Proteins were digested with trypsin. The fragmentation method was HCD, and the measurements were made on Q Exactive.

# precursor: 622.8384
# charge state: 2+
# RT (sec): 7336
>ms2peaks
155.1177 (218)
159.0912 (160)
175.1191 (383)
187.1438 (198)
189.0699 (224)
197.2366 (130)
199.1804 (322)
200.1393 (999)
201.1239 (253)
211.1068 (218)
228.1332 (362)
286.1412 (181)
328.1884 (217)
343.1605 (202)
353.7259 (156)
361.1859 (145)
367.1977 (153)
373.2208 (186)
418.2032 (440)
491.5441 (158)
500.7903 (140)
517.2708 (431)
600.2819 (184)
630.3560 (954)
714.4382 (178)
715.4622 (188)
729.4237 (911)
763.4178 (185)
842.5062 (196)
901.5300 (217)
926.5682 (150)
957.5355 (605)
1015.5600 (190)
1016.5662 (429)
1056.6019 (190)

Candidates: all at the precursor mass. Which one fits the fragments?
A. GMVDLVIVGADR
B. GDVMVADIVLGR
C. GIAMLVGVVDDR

Option A. How many b and y ions does each candidate match? 10 for A, 2 for B and 1 for C.

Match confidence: very high
Explained peaks: 175.1191: y_1; 361.1859: y_3; 418.2032: y_4; 517.2708: y_5; 630.3560: y_6; 729.4237: y_7; 842.5062: y_8; 957.5355: y_9; 1056.6019: y_10; 189.0699: b_2; 228.1332: internal VGA; 328.1884: internal VDL; 343.1605: internal VGAD